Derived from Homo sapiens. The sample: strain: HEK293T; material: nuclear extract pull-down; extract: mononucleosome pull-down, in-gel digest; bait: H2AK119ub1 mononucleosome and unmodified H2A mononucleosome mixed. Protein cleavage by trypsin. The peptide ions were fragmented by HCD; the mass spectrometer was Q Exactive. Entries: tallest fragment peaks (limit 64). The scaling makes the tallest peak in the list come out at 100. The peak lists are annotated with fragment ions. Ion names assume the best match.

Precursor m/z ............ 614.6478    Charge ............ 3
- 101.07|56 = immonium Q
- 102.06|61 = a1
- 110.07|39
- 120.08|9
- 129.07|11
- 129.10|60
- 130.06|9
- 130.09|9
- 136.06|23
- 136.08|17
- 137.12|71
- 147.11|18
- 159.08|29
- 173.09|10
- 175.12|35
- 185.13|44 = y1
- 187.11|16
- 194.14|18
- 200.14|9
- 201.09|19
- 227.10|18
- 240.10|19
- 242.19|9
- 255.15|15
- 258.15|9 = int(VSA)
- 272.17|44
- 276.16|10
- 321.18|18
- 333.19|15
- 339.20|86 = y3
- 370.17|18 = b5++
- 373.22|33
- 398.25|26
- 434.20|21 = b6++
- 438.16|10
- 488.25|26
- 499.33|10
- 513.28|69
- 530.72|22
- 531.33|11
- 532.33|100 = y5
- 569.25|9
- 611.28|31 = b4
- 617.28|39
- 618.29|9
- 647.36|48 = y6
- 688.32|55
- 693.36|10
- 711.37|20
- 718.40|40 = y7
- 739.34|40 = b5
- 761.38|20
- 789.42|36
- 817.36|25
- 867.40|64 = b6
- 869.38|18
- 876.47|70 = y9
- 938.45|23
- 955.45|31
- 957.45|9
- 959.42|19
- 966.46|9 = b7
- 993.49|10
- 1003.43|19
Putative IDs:
1) ER[+10.0083]WEQQVSAADGK[+8.0142]PGR[+10.0083] | almost certain
PTMs: a heavy SILAC label on R2, a heavy SILAC label on K13 and a heavy SILAC label on R16
Molecular formula: C58[13C]18H120N16[15N]10O26
Error: +2.2 ppm
Share of listed intensity explained: 39%
Cleavages seen: 9 of 15
Protein match: BCL-6 corepressor (BCOR, Q6W2J9)
Position in protein: 1216-1231
Taxon: Homo sapiens
Neutral mass: 1840.922 Da
Stretches of unproven order: E1-E4, S8-A9, G12-K13, P14-G15